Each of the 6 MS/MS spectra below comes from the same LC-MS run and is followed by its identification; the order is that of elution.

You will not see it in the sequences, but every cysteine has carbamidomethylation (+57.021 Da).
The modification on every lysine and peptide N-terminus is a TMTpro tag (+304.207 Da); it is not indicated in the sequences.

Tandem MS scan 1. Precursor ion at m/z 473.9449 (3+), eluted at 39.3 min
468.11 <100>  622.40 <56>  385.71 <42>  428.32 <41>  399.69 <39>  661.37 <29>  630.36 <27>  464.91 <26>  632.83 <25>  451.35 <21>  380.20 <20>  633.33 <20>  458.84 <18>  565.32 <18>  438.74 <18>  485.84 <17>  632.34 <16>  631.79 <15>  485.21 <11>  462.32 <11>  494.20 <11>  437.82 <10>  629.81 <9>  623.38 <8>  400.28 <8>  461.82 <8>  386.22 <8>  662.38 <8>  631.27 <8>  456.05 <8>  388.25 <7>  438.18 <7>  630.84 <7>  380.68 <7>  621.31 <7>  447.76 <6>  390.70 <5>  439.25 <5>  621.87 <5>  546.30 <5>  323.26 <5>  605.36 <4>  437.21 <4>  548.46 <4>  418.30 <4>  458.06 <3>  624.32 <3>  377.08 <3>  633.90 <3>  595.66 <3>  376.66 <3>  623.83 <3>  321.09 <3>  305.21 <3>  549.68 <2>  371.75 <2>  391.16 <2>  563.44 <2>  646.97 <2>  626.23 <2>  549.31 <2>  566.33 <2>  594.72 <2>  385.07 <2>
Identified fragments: y1 at 451.35, y2 at 565.32, y3 at 622.40, y4^2 at 380.20, y5^2 at 437.82, b1 at 418.30, b2 at 546.30, b3 at 661.37, b4^2 at 399.69, b5^2 at 428.32, b6^2 at 485.21, a3 at 633.33, p-H2O^3 at 468.11, y2+i at 566.33, y3+i at 623.38, b3+i at 662.38
Best hit: LQDHGNK
Confidence in the match: 99%
PTMs: only the fixed ones
Chemical formula: C49[13C]14H104N14[15N]4O18
Calculated monoisotopic mass: 1418.8127 Da

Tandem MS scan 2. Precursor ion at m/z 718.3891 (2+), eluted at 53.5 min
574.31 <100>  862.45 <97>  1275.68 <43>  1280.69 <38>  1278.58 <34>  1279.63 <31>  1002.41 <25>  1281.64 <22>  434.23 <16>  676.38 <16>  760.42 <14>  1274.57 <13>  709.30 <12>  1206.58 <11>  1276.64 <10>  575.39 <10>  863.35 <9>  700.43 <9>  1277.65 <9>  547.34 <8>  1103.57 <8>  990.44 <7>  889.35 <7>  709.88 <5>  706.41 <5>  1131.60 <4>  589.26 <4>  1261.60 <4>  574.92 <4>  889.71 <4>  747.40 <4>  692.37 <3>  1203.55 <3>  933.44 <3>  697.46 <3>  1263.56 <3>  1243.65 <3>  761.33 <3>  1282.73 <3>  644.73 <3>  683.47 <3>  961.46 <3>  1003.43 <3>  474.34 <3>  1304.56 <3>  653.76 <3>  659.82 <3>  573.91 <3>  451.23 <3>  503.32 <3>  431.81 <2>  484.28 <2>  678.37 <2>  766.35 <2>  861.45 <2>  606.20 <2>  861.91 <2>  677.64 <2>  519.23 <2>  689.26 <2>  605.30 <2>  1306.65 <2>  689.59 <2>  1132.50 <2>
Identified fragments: y5 at 503.32, y6 at 574.31, y7 at 689.26, y8 at 760.42, y9 at 889.35, y10 at 1002.41, b1 at 434.23, b2 at 547.34, b3 at 676.38, b4 at 747.40, b5 at 862.45, b6 at 933.44, b7 at 990.44, b8 at 1103.57, b10 at 1261.60, b10-H2O at 1243.65, a2 at 519.23, p-H2O^2 at 709.30, y8+i at 761.33, b5+i at 863.35, y10+i at 1003.43
Best hit: EIEADAGLSAR
Confidence in the match: 99%
PTMs: only the fixed ones
Chemical formula: C54[13C]7H103N15[15N]2O22
Calculated monoisotopic mass: 1434.7639 Da
Taxon: Streptomyces formicae

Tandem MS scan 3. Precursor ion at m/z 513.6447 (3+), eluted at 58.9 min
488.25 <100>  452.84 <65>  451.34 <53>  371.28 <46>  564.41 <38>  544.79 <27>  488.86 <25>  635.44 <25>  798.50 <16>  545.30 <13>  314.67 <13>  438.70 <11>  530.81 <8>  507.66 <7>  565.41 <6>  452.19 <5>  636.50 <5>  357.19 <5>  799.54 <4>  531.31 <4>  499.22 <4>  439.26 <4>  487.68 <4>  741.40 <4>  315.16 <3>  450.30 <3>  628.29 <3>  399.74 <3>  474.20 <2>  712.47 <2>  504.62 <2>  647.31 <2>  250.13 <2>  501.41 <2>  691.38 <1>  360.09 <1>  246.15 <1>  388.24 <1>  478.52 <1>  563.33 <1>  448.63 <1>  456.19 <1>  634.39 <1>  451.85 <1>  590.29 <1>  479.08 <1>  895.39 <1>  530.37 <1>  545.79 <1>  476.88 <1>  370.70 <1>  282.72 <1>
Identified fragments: y1 at 451.34, y2 at 564.41, y3 at 635.44, y4 at 798.50, y4^2 at 399.74, b2 at 499.22, b3 at 628.29, b3^2 at 314.67, b4 at 741.40, b4^2 at 371.28, b5^2 at 452.84, b6^2 at 488.25, b7^2 at 544.79, p-H2O^3 at 507.66, y2+i at 565.41, y3+i at 636.50, y4+i at 799.54
Best hit: GHELYAIK
Confidence in the match: 99%
PTMs: only the fixed ones
Chemical formula: C59[13C]14H117N13[15N]4O18
Calculated monoisotopic mass: 1537.9114 Da
Taxon: Streptomyces formicae

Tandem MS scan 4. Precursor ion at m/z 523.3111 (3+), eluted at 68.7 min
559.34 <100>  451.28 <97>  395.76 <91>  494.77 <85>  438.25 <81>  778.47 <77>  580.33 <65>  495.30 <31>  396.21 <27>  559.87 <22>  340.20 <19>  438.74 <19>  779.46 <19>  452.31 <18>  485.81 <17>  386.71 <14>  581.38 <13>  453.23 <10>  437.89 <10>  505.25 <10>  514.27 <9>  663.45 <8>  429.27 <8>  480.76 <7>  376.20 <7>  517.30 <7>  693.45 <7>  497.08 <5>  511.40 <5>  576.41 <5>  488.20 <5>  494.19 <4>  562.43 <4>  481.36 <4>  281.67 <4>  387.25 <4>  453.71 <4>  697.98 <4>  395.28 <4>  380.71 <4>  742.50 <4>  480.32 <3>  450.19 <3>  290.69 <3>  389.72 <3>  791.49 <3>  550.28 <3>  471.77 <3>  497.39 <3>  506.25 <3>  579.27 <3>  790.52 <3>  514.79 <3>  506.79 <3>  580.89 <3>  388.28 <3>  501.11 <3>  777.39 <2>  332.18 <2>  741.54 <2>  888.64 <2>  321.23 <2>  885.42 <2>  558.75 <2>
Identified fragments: y1 at 451.28, y2 at 580.33, y3 at 693.45, y4 at 790.52, y4^2 at 395.76, b1 at 376.20, b3 at 576.41, b4 at 663.45, b5 at 778.47, b5^2 at 389.72, b6^2 at 438.25, b7^2 at 494.77, b8^2 at 559.34, y4-H2O^2 at 386.71, b7-H2O^2 at 485.81, y1+i at 452.31, b5+i at 779.46
Best hit: ASLSDPLEK
Confidence in the match: 99%
PTMs: only the fixed ones
Chemical formula: C57[13C]14H120N12[15N]4O22
Calculated monoisotopic mass: 1566.9114 Da
Taxon: Streptomyces formicae

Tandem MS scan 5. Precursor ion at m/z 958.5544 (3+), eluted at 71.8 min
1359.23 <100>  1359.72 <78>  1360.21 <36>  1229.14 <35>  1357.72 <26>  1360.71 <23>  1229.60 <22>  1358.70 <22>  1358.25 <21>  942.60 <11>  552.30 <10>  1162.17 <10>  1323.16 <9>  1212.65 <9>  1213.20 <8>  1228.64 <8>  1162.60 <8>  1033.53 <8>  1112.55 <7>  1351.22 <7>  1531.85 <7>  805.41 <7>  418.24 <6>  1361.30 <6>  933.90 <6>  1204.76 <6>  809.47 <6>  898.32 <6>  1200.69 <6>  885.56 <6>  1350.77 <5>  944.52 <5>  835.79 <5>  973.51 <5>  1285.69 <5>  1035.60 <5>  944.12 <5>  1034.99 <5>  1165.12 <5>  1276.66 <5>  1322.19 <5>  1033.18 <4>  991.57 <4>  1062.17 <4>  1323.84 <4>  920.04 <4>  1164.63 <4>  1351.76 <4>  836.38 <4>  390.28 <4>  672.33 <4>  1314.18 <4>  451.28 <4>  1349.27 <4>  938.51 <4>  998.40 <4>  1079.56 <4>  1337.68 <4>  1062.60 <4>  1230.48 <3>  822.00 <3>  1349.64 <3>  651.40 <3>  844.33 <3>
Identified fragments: y1 at 451.28, y2 at 552.30, y3 at 651.40, y5 at 809.47, y10 at 1204.76, y18^2 at 1034.99, y21^2 at 1164.63, y23^2 at 1229.14, b1 at 418.24, b6 at 805.41, b19^2 at 1033.18, b23^2 at 1212.65, y12-NH3 at 1359.72, b7-H2O at 973.51, a1 at 390.28
Best hit: IGATASWPVRPGTAPVAGAGTVTK
Confidence in the match: 99%
PTMs: only the fixed ones
Chemical formula: C117[13C]14H215N31[15N]4O36
Calculated monoisotopic mass: 2872.6420 Da
Taxon: Streptomyces formicae

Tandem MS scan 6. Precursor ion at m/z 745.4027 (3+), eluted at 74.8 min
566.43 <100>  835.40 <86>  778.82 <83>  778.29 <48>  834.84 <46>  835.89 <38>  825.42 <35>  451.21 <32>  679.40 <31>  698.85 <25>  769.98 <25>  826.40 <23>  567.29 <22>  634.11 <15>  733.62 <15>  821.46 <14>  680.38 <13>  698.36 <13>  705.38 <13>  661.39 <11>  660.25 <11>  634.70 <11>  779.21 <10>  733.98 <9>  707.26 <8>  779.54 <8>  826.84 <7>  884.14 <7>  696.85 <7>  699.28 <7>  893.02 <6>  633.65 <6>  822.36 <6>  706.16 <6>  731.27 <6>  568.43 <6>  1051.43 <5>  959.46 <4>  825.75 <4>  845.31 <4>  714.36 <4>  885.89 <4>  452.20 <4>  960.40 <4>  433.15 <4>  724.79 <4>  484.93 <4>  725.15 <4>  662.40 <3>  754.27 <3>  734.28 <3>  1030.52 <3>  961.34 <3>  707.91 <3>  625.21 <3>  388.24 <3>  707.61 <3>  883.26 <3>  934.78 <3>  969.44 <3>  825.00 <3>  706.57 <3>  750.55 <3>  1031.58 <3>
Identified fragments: y1 at 451.21, y2 at 566.43, y3 at 679.40, y4 at 750.55, y5 at 821.46, y10^2 at 705.38, b6 at 825.42, b8 at 1051.43, b10^2 at 634.11, b11^2 at 707.26, b13^2 at 778.82, b14^2 at 835.40, y3-H2O at 661.39, b11-H2O^2 at 698.36, b12-H2O^2 at 733.98, y1+i at 452.20, y2+i at 567.29, y3+i at 680.38
Best hit: GASAYAPENTFAAIDK
Confidence in the match: 99%
PTMs: only the fixed ones
Chemical formula: C88[13C]14H158N20[15N]4O31
Calculated monoisotopic mass: 2233.1876 Da
Taxon: Streptomyces formicae

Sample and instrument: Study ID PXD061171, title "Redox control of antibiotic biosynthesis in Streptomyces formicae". The sample originates from Streptomyces formicae. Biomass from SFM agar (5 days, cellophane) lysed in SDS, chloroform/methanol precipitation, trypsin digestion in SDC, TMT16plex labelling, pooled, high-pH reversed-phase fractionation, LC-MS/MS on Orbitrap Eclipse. The sample: material: whole-cell biomass; medium: SFM agar; time: 5 days growth. Protein digestion was performed with trypsin. Fragmentation: CID; instrument: Orbitrap Eclipse. Fragment tolerance: 0.5 m/z.